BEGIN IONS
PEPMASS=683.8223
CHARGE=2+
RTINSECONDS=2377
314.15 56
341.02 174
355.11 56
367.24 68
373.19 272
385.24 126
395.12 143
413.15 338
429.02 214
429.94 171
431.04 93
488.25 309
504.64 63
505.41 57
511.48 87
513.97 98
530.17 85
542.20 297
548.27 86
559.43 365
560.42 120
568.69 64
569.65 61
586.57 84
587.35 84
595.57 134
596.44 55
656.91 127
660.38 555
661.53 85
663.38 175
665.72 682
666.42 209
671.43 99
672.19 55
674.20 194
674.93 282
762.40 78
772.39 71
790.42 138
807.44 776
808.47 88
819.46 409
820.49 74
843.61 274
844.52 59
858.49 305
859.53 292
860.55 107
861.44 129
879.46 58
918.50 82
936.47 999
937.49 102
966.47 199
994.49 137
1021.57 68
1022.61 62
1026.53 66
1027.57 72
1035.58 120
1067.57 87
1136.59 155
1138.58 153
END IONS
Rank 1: ETTVEFTADPEK, 99%
Monoisotopic mass: 1365.6300 Da; Precursor error: +0.0 ppm; From protein: UDP-N-acetyl-D-galactosamine dehydrogenase (SAMN02745229_01345, A0A1M5XVC5); Residues: 66-77; Protein's organism: Butyrivibrio fibrisolvens; Observed mass: 1365.630 Da; Order not shown by the fragments: E1-T2, P10-K12
Explained peaks:
m/z 314.15: b3-H2O
m/z 373.19: y3
m/z 413.15: b4-H2O
m/z 488.25: y4
m/z 542.20: b5-H2O or y5-NH3
m/z 559.43: y5
m/z 660.38: y6
m/z 661.53: y6 13C
m/z 674.93: parent-H2O^2
m/z 790.42: b7-H2O or y7-NH3
m/z 807.44: y7
m/z 861.44: b8-H2O
m/z 879.46: b8
m/z 918.50: y8-H2O
m/z 936.47: y8
m/z 937.49: y8 13C
m/z 966.47: a9
m/z 994.49: b9
m/z 1035.58: y9
m/z 1136.59: y10

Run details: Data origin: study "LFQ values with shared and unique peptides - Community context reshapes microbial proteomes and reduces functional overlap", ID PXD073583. Recorded for this sample: medium: YCFA medium. Digestion protease: trypsin. Spectra were acquired by CID fragmentation. Low-resolution MS/MS; allow 0.5 m/z on fragment masses.